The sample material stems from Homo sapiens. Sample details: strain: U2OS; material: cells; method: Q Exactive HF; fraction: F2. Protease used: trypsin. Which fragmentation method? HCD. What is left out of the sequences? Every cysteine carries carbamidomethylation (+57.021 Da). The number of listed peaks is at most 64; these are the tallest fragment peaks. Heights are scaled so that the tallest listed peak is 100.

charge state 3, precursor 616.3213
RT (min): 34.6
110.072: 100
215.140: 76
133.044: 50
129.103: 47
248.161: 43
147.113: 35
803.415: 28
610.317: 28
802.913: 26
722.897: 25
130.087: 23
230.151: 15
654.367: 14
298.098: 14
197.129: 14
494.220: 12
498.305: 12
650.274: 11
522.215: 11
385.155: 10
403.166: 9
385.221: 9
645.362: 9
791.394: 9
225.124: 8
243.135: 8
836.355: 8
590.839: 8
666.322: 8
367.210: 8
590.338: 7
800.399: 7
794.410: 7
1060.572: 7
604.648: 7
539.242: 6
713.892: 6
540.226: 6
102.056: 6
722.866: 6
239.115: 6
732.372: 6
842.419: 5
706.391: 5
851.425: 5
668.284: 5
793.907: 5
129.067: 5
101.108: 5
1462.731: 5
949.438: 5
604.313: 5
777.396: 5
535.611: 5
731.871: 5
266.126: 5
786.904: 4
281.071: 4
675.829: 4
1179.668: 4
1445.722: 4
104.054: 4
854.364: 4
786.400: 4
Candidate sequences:
* ELCHQWLRPEIHTK	99%
Elemental formula: C82H127N25O22S
Monoisotopic mass: 1845.9308 Da
Backbone bonds with an ion: 9 of 13
Protein's organism: Homo sapiens
Measured neutral mass: 1845.942 Da
Order taken from the database: E1-L2, L7-E10
Matched peaks:
m/z 147.113: y1
m/z 248.161: y2
m/z 385.221: y3
m/z 498.305: y4
m/z 1179.668: y9
m/z 590.338: y9^2
m/z 654.367: y10^2
m/z 722.897: y11^2
m/z 802.913: y12^2
m/z 535.611: y12^3
m/z 243.135: b2
m/z 403.166: b3
m/z 540.226: b4
m/z 668.284: b5
m/z 854.364: b6
m/z 1462.731: b11
m/z 731.871: b11^2
m/z 800.399: b12^2
m/z 129.103: y1-H2O
m/z 130.087: y1-NH3
m/z 230.151: y2-H2O
m/z 367.210: y3-H2O
m/z 706.391: y6-H2O
m/z 645.362: y10-H2O^2
m/z 713.892: y11-H2O^2
m/z 793.907: y12-H2O^2
m/z 225.124: b2-H2O
m/z 385.155: b3-H2O
m/z 522.215: b4-H2O
m/z 650.274: b5-H2O
m/z 836.355: b6-H2O
m/z 949.438: b7-H2O
m/z 666.322: b10-H2O^2
m/z 722.866: b11-H2O^2
m/z 791.394: b12-H2O^2
m/z 102.056: a1
m/z 215.140: a2
m/z 610.317: p-H2O^3
m/z 239.115: internal HT
m/z 266.126: internal HQ
m/z 298.098: internal CH
m/z 539.242: internal LCHQ
m/z 101.108: Imm-K
m/z 110.072: Imm-H
m/z 133.044: Imm-C(cam)
m/z 590.839: y9^2 iso1
m/z 732.372: b11^2 iso1
m/z 794.410: y12-H2O^2 iso1
m/z 803.415: y12^2 iso1